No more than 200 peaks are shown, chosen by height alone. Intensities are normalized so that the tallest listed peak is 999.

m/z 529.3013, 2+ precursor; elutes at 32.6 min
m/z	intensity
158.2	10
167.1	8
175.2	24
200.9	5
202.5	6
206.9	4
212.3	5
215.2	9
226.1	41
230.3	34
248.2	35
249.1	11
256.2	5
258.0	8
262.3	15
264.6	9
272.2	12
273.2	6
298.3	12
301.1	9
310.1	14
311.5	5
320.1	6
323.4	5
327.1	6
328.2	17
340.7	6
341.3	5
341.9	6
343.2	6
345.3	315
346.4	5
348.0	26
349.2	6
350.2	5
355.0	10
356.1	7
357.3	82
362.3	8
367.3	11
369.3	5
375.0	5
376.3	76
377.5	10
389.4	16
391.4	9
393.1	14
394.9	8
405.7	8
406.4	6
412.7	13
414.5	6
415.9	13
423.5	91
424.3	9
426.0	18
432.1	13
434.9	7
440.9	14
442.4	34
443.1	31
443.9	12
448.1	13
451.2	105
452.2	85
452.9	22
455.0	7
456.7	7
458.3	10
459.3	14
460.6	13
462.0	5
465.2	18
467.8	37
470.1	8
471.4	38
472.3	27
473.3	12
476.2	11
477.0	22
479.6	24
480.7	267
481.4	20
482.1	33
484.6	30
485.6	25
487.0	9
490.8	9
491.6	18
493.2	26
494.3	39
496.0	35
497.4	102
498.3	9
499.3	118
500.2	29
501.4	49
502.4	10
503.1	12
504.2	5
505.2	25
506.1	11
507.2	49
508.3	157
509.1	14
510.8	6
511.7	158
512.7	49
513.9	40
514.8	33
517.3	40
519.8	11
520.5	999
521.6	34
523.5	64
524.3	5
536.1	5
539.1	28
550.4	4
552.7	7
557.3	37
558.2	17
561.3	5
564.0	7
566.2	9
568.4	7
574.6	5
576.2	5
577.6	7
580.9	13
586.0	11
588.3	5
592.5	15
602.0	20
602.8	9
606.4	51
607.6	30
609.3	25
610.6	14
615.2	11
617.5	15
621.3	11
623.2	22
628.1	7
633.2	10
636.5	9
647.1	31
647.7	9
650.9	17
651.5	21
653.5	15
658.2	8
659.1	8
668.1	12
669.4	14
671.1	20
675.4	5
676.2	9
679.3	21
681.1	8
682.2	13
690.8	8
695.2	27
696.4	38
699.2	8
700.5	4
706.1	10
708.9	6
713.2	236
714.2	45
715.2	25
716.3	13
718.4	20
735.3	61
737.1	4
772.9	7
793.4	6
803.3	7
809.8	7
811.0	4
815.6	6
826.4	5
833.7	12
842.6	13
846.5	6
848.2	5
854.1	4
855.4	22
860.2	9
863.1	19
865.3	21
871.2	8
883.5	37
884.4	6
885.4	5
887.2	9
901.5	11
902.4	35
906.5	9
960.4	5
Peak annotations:
- y1 +R, 175.2
- y5, 557.3
- b2 +(tmt)-DR, 501.4
- b6, 883.5
- y3 or b1, 345.3
- y6^2 or b4^2, 357.3
- b4 or y6, 713.2
- precursor-H2O^2, 520.5
- b2 isotope, 502.4
- y5 isotope, 558.2
- b6 isotope, 884.4
Matches:
  (tmt)-DRDPLGR	75%

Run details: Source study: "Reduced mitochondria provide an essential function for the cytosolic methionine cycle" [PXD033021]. Derived from Paratrimastix pyriformis. Proteins were cut into peptides with trypsin. Acquisition details: instrument Orbitrap Fusion, fragmentation CID. Fragments were measured at unit resolution, so match them within 0.5 m/z.